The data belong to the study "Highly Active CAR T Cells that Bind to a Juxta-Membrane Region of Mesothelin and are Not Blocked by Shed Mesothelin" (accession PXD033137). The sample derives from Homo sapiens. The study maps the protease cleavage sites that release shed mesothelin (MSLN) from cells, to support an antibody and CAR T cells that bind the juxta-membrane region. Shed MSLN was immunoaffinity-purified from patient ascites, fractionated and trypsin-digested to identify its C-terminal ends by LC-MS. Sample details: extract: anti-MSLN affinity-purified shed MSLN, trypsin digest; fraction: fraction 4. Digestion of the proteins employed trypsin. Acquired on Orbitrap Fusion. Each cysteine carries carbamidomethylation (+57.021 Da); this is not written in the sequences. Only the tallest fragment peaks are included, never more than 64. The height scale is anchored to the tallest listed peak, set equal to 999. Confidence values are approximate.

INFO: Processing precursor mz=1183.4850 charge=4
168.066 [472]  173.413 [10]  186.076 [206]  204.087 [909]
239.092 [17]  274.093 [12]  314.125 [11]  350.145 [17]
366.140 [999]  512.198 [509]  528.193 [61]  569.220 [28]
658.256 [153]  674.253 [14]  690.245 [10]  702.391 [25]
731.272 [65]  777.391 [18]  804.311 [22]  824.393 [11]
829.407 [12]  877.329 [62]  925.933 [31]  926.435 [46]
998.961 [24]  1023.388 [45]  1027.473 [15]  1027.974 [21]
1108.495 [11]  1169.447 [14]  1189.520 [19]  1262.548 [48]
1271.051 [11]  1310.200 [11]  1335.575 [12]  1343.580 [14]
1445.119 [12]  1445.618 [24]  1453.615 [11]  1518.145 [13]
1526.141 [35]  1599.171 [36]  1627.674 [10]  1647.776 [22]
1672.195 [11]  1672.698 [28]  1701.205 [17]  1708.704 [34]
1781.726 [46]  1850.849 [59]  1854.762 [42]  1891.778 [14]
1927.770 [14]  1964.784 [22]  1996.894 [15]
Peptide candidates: unassigned
Precursor neutral mass: 4729.911 Da